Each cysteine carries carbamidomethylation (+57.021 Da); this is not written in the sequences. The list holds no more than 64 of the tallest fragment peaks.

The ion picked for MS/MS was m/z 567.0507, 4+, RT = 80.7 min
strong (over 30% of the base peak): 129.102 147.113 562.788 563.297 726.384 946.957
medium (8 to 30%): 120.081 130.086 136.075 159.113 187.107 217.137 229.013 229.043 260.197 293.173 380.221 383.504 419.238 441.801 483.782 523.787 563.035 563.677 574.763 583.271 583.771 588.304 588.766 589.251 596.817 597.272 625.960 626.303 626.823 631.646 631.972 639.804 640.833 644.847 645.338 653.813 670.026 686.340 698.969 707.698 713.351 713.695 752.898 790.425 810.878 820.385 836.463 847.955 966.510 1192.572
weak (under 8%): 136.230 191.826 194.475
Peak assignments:
  147.113 y1
  260.197 y2
  523.787 y8²⁺
  588.304 y9²⁺
  644.847 y10²⁺
  726.384 y11²⁺
  790.425 y12²⁺
  847.955 y13²⁺
  670.026 y16³⁺
  686.340 b6
  946.957 b15²⁺
  631.646 b15³⁺
  129.102 y1-H2O
  130.086 y1-NH3
  562.788 precursor-NH3⁴⁺
  136.075 immonium Y
  563.035 precursor-NH3⁴⁺ 13C
Proposed peptides:
1. KEAELDKYLECRVEEIIK	high
PTMs: only the fixed ones
Precursor error: +0.6 ppm
Share of listed intensity explained: 45%
Backbone bonds with an ion: 10 of 17
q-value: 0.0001
From protein: Protein phosphatase 1A (PPM1A, P35813)
Residues: 304-321
Measured neutral mass: 2264.174 Da

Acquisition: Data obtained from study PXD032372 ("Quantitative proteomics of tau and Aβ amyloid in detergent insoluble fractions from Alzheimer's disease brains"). Biological source: Homo sapiens. Sample details: material: frontal cortex; clinical group: Alzheimer's disease. Protein cleavage by Lys-N. The instrument was Orbitrap Eclipse, and the fragmentation method was HCD.